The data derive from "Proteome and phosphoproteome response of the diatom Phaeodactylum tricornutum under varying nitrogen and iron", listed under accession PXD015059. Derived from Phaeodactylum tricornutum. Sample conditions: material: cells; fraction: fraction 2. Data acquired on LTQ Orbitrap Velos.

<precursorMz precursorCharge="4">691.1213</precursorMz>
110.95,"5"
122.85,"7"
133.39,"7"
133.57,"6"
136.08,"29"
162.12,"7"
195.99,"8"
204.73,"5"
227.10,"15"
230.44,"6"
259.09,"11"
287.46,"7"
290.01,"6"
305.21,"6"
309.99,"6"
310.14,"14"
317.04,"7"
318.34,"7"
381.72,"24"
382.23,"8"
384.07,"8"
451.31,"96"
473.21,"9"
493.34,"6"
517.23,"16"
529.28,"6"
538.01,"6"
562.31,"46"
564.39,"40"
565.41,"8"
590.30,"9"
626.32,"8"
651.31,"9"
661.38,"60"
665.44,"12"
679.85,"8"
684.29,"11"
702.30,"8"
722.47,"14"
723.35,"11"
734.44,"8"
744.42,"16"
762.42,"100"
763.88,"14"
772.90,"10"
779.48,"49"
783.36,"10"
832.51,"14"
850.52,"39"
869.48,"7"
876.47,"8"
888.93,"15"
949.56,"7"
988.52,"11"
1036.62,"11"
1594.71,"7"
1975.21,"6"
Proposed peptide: (itraq8)-EGAVTPETETGSVYSVAGGTIK(itraq8) - 99%
Molecular formula: C106[13C]14H197N29[15N]2O42; Precursor mass error: -3.0 ppm; Bond coverage: 11 of 21; Stretches of unproven order: E1-A3, P6-E7, T8-Y14, S15-V16
Matched peaks:
451.31 y1+
564.39 y2+
665.44 y3+
722.47 y4+
779.48 y5+
850.52 y6+
1036.62 y8+
562.31 b3+
661.38 b4+
762.42 b5+
988.52 b7+
832.51 y6-H2O+
744.42 b5-H2O+
227.10 internal PE
136.08 immonium Y
305.21 cleaved tag